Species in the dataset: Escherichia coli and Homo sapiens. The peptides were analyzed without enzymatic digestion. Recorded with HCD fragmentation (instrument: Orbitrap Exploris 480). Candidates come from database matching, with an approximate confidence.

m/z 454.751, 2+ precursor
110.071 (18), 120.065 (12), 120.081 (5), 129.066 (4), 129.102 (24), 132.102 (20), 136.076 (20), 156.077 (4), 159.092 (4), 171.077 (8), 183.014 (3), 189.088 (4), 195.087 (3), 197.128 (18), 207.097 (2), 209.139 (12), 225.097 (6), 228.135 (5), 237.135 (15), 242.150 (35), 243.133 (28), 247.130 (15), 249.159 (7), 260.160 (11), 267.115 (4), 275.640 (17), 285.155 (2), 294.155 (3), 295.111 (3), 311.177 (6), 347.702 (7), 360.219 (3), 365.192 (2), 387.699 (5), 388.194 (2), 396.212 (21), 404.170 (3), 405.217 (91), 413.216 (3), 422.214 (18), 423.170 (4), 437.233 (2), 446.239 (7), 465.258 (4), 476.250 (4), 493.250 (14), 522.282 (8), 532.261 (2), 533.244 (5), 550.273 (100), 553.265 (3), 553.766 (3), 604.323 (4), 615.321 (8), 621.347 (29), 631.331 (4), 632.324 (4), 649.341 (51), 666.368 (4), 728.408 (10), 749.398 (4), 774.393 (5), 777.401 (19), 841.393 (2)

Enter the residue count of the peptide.
It has 9 residues.

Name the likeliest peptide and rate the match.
{"HVGQAGVQI": 0.99}

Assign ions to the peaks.
b(6) at 550.273; b(7) at 649.341; y(2)-H2O at 242.150; a(7) at 621.347; y(2)-NH3 at 243.133; y(1) at 132.102; b(8) at 777.401; b(4) at 422.214; H immonium at 110.071; b(6)^2 at 275.640; b(2) at 237.135; b(5)^2 at 247.130; b(5) at 493.250; a(2) at 209.139; y(2) at 260.160; a(6) at 522.282; precursor-NH3^2 at 446.239; int VQ at 228.135; b(6)-NH3 at 533.244; b(7)-H2O at 631.331; a(5) at 465.258; int AG at 129.066; b(3) at 294.155; int VGQ at 285.155; b(6)-H2O at 532.261

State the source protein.
Tubulin alpha-1A chain (TUBA1A, Q71U36, Homo sapiens), residues 8 to 16 (not unique: other genes encoding it, 5).

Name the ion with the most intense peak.
m/z 550.273 represents b(6), namely the first 6 residues (HVGQAG), charge 1+.

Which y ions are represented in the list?
y1 and y2.